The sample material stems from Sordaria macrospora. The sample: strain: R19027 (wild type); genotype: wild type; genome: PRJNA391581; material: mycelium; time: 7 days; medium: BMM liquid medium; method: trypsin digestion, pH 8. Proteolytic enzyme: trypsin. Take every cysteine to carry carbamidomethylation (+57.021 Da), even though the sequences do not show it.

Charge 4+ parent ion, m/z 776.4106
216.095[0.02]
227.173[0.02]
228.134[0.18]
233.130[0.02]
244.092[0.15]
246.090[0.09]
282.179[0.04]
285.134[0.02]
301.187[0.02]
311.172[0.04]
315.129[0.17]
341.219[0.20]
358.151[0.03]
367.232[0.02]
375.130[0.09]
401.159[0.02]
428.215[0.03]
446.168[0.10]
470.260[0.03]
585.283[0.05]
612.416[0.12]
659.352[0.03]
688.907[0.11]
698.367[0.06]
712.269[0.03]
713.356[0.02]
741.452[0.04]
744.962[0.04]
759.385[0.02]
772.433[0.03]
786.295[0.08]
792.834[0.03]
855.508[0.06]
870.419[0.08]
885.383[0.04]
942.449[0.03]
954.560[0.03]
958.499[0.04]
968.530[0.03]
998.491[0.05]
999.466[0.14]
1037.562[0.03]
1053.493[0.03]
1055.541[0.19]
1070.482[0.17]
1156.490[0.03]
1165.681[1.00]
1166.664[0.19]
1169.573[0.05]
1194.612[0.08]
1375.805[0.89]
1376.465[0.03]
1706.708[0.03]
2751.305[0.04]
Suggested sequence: NLIEDLGDEAVMNEAIPLPNVNEPVLRK
Posterior probability: 99%
Modifications: none
Formula: C135H224N36O45S
Monoisotopic mass: 3101.6067 Da
Protein match: E3 ubiquitin ligase complex SCF subunit (SMACR_01944, A0A8S8ZGP0)
Taxon: Sordaria macrospora
Measured neutral mass: 3101.613 Da
Residues the ladder does not order: N1-L2, G7-D8, M12-A15, P17-L18, P19-N20, P24-K28
Peak assignments:
216.095[0.02] n/a
227.173[0.02] int(LI)
228.134[0.18] b2
233.130[0.02] n/a
244.092[0.15] int(NE)
246.090[0.09] int(MN)
282.179[0.04] int(AIP)
285.134[0.02] n/a
301.187[0.02] n/a
311.172[0.04] int(PNV)
315.129[0.17] int(NEA)
341.219[0.20] b3
358.151[0.03] n/a
367.232[0.02] n/a
375.130[0.09] int(MNE)
401.159[0.02] n/a
428.215[0.03] int(NEAI)
446.168[0.10] int(MNEA)
470.260[0.03] b4
585.283[0.05] b5
612.416[0.12] y5
659.352[0.03] n/a
688.907[0.11] n/a
698.367[0.06] b6
712.269[0.03] n/a
713.356[0.02] n/a
741.452[0.04] y6
744.962[0.04] y13++
759.385[0.02] n/a
772.433[0.03] n/a
786.295[0.08] n/a
792.834[0.03] n/a
855.508[0.06] y7
870.419[0.08] b8
885.383[0.04] n/a
942.449[0.03] n/a
954.560[0.03] y8
958.499[0.04] n/a
968.530[0.03] n/a
998.491[0.05] n/a
999.466[0.14] b9
1037.562[0.03] n/a
1053.493[0.03] b10-NH3
1055.541[0.19] n/a
1070.482[0.17] b10
1156.490[0.03] n/a
1165.681[1.00] y10
1166.664[0.19] n/a
1169.573[0.05] b11
1194.612[0.08] y22-NH3++
1375.805[0.89] y12
1376.465[0.03] n/a
1706.708[0.03] n/a
2751.305[0.04] n/a